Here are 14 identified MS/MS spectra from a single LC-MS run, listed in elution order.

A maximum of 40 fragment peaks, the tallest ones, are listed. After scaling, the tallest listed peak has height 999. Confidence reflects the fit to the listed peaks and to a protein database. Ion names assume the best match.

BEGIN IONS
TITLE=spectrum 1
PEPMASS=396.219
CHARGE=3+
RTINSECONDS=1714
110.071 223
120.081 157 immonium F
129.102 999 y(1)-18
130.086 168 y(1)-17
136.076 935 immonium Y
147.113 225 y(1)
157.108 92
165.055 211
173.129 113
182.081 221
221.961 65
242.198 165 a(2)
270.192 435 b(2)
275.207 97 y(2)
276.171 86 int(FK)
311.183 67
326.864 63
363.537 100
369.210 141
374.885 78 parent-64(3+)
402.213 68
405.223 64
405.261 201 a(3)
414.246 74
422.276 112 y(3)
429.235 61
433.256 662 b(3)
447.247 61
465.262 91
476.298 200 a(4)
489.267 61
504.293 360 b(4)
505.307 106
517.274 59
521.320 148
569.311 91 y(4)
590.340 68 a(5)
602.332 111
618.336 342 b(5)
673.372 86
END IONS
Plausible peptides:
#1 RIYANM(ox)FKK (prob. 0.99)

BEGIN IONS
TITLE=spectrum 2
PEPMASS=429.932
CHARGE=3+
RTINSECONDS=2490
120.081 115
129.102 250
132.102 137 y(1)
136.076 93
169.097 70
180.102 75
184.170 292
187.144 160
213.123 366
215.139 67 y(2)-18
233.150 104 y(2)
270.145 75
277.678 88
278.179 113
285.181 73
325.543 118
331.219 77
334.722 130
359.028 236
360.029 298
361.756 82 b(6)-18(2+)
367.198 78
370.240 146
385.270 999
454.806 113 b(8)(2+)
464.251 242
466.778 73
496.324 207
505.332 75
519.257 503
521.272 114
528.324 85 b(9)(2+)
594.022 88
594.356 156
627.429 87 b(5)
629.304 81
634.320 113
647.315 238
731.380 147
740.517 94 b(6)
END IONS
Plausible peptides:
#1 KRTLKIPAM(ox)TI (prob. 0.90)

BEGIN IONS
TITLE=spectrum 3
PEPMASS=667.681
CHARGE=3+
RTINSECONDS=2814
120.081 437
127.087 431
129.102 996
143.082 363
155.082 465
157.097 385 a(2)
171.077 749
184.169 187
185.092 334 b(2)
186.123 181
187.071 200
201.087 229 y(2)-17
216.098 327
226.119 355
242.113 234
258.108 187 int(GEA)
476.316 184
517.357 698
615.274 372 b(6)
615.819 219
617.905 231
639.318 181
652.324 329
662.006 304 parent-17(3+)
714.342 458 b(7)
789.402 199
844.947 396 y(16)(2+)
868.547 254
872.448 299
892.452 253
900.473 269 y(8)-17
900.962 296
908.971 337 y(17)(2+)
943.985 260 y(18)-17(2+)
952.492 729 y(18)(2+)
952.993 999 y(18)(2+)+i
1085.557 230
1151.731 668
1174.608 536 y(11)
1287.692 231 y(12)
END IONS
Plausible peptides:
#1 PSQSTNVLGEAKKLNESQA (prob. 0.90)

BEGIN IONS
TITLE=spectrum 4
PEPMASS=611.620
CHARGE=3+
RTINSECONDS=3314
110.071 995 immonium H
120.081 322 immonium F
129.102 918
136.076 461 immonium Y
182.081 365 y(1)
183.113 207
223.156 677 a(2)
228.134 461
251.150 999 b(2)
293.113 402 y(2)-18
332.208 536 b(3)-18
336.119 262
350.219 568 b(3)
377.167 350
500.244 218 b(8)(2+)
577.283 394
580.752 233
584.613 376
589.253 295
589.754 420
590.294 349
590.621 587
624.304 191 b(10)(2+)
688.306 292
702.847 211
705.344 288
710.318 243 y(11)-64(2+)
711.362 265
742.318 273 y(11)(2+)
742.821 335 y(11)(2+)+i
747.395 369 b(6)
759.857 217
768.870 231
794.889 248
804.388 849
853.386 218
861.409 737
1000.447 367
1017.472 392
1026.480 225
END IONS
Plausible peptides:
#1 HLVPWNHDFTKM(ox)EY (prob. 0.90)

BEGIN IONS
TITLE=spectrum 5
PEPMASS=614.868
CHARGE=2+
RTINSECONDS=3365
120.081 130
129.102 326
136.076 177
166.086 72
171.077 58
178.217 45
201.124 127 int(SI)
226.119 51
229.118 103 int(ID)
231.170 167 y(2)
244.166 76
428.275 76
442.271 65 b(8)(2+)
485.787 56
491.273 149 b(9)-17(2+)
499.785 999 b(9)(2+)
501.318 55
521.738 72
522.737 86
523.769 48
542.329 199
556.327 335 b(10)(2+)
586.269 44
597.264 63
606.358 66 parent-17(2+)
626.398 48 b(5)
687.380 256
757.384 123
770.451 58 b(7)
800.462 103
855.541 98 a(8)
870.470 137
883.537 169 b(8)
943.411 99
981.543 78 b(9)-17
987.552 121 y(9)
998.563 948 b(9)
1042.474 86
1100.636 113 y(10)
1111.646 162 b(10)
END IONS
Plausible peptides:
#1 KLIRDGSIDLV (prob. 0.99)

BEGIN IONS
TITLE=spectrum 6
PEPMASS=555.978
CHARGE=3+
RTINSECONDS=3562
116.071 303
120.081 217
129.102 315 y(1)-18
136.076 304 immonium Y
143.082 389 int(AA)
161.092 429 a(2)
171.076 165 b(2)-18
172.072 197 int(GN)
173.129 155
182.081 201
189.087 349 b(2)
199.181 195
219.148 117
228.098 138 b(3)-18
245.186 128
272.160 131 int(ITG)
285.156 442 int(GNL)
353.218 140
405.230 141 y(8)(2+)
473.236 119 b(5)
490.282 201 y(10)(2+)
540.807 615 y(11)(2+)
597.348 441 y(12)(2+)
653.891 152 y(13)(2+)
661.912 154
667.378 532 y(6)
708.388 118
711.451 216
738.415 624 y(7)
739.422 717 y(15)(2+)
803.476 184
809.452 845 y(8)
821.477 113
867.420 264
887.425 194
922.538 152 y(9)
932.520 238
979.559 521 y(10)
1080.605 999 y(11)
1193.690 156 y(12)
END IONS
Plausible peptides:
#1 STGNLITGLAAGAKTYK (prob. 0.99)

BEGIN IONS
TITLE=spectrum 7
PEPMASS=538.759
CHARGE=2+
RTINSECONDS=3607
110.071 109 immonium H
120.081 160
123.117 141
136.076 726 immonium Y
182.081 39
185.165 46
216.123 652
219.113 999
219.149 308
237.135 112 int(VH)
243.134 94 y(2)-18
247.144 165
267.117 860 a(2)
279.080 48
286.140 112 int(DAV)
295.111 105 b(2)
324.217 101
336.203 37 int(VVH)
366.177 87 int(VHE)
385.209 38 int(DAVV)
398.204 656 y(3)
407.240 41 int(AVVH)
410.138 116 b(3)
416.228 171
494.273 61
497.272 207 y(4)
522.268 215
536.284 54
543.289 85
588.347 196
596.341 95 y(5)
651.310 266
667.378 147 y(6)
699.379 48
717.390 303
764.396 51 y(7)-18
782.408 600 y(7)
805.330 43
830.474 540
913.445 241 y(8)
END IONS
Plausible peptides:
#1 YMDAVVHEI (prob. 0.99)

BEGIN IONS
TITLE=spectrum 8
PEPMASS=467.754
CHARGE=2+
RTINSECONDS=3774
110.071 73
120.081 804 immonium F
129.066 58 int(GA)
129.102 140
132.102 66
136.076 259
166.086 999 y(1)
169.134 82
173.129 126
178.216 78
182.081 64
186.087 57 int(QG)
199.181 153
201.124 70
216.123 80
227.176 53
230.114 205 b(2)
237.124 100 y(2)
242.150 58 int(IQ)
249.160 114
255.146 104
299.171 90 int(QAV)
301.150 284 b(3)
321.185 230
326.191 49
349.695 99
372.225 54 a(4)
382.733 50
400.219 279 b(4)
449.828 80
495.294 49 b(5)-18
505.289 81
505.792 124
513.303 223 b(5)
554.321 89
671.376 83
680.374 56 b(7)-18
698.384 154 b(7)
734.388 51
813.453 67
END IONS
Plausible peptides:
#1 TQAVIQGAF (prob. 0.99)

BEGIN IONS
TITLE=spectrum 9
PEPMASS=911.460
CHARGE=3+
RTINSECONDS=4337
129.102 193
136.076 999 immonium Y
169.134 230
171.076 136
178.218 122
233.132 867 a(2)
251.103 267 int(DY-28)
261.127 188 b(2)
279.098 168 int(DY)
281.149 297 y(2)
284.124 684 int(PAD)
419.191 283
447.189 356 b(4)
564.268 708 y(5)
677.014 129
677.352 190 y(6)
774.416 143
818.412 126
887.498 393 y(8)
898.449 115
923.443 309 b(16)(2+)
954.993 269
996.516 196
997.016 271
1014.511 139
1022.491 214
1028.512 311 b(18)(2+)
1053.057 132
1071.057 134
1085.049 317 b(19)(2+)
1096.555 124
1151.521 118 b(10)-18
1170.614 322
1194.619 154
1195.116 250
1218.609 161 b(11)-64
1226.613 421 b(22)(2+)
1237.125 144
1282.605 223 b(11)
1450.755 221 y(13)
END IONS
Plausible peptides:
#1 M(ox)IGENVDEKHLPTLDHPIIPADYV (prob. 0.90)

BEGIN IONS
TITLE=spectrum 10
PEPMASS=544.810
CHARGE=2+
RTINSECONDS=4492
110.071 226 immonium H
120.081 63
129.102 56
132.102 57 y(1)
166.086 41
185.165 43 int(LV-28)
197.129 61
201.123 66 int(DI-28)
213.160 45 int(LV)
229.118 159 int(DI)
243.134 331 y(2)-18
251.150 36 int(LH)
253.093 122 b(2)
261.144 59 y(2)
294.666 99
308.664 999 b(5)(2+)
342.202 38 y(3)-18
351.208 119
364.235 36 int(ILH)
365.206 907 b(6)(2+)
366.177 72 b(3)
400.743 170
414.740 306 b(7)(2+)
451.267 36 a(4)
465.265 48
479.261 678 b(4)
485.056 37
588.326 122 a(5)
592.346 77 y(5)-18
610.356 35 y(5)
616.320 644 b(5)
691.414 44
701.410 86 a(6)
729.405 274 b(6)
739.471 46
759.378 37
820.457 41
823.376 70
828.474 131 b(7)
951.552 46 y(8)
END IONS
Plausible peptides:
#1 HDILHLVEL (prob. 0.99)

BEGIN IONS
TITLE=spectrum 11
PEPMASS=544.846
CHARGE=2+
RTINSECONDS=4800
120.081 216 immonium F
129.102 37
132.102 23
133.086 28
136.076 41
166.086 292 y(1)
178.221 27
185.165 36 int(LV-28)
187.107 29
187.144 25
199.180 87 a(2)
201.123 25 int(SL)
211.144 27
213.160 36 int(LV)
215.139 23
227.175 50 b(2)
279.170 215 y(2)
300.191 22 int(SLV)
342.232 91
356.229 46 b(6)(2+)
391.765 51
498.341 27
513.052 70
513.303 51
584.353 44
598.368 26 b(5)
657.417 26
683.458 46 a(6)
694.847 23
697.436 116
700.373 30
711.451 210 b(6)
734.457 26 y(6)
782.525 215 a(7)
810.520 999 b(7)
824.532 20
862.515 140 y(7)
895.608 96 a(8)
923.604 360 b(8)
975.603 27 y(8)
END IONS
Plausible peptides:
#1 LLQRSLVLF (prob. 0.99)

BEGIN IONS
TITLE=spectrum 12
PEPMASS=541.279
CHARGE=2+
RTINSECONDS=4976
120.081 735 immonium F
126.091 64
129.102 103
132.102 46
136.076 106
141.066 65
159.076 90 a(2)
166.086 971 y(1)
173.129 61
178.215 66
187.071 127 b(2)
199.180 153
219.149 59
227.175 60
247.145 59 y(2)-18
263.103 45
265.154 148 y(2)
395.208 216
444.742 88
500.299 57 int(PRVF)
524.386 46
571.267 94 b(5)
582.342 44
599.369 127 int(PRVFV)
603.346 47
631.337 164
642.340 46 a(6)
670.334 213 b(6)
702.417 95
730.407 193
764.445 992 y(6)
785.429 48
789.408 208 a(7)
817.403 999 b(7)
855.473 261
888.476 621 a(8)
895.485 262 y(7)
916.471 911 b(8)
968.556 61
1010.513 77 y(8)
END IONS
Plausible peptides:
#1 ADMPRVFVF (prob. 0.99)

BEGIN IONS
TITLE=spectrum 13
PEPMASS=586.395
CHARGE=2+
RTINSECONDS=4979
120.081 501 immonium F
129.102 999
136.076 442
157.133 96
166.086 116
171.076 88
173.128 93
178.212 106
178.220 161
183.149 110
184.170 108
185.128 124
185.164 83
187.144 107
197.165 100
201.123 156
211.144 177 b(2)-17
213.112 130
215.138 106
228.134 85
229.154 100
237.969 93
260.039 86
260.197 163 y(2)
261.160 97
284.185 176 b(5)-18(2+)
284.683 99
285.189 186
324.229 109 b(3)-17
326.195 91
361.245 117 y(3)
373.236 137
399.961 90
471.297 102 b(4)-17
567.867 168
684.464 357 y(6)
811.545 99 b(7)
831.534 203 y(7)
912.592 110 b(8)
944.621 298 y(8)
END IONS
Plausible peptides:
#1 KVLFPLLTKL (prob. 0.99)

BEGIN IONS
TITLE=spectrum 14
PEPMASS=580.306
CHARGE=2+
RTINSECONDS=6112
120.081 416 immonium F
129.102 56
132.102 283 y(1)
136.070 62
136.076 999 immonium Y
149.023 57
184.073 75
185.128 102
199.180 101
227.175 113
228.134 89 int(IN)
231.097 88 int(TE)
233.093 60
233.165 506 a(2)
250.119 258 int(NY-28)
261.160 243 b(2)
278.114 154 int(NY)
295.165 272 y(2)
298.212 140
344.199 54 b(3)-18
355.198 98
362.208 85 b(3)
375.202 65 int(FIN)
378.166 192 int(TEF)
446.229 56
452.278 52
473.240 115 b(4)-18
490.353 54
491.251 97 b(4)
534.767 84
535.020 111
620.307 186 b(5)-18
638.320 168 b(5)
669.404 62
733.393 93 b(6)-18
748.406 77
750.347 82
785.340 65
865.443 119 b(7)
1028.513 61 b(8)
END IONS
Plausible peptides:
#1 FLTEFINYI (prob. 0.99)

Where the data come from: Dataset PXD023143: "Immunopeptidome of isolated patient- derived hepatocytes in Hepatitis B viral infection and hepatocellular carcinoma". This sample is of Homo sapiens origin. Conditions of this sample: extract: HLA-I bound peptides (immunoprecipitation). No enzymatic digestion preceded the measurement of these peptides. Peptides were fragmented with HCD and the spectra were recorded on Orbitrap Fusion Lumos.